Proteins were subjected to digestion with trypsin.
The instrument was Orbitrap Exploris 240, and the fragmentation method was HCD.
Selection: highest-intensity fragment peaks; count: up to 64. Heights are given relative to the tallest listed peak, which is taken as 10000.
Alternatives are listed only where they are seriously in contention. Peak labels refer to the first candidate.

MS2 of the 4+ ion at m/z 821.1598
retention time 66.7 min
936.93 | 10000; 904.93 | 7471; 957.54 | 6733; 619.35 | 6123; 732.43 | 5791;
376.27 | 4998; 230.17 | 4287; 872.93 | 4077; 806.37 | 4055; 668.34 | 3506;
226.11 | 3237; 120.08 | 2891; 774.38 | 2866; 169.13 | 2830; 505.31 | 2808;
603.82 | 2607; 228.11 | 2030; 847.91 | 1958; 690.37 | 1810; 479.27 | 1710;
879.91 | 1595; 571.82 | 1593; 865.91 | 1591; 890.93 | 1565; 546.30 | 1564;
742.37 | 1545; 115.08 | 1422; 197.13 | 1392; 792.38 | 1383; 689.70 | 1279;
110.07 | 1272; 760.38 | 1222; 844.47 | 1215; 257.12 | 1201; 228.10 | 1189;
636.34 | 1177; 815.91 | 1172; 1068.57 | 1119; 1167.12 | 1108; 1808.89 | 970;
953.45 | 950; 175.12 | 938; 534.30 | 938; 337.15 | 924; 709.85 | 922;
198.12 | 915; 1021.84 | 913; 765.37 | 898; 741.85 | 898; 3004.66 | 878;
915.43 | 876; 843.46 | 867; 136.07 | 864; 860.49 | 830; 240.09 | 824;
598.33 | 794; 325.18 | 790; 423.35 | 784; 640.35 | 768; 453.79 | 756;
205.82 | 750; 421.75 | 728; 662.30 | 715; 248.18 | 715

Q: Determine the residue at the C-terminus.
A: It is lysine (K).

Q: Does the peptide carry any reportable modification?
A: Yes. What should be reported: a TMT 6/10/11-plex tag on the N-terminus, oxidation on M2, a TMT 6/10/11-plex tag on K4, oxidation on M8 and a TMT 6/10/11-plex tag on K21.

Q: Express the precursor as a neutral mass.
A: That works out to 3280.610 Da: (m/z − 1.00728) × 4.

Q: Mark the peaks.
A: F immonium at 120.08; internal PV-CO at 169.13; internal PV at 197.13; internal QP-CO at 198.12; internal QP at 226.11; cleaved tag at 230.17; internal QQ at 257.12; internal PVQ at 325.18; y1 at 376.27; y5-H2O 2+ at 421.75; y6 2+ at 479.27; y2 at 505.31; y7-H2O 2+ at 534.30; b5 2+ at 546.30; y8-H2O 2+ at 598.33; b6 2+ at 603.82; y3 at 619.35; b7 2+ at 668.34; y4 at 732.43; b8 2+ at 741.85; b9 2+ at 806.37; y5-NH3 at 843.46; y5 at 860.49; b10 2+ at 879.91; b11 2+ at 936.93; y6 at 957.54; y7-NH3 at 1068.57

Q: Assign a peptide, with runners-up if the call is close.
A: (tmt)-DM(ox)EK(tmt)LDEM(ox)EFNPVQQPQLNEK(tmt) [99%]

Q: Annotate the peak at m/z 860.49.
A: The signal at m/z 860.49 corresponds to y5, namely the last 5 residues (QLNEK), charge 1+.

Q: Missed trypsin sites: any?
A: 1 missed: after K4.

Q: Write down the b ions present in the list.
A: b5, b6, b7, b8, b9, b10 and b11.